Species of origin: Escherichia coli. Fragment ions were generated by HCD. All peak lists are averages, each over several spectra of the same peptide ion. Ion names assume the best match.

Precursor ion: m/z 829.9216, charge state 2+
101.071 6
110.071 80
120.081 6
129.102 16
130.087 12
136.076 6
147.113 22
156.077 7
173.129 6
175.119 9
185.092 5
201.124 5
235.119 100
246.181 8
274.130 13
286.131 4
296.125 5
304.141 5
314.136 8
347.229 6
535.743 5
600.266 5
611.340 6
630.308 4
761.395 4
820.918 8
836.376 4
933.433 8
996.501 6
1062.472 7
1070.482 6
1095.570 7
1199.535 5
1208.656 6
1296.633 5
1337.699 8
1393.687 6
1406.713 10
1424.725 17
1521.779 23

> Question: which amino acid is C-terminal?
Lysine, K.

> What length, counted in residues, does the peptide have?
Number of residues: 15.

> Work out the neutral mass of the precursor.
First m/z − 1.00728, then × 2: 1657.829 Da.

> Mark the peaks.
y1 (147.113), y2 (246.181), y3 (347.229), y9 (996.501), y10 (1095.570), y11 (1208.656), y12 (1337.699), y13 (1424.725), y14 (1521.779), y14(2+) (761.395), b2 (235.119), b10 (1070.482), b10(2+) (535.743), b11 (1199.535), b11(2+) (600.266), y1-H2O (129.102), y1-NH3 (130.087), y13-H2O (1406.713), b3-H2O (304.141), prec-H2O(2+) (820.918), internal TV-CO (173.129), internal PS (185.092), internal TV (201.124), internal PSE-H2O (296.125), internal PSE (314.136), imm. H (110.071)

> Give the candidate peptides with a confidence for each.
HPSEIVNVGDEITVK + a sodium ion in place of a proton (+21.982 Da) (site open)
Posterior probability: 0.99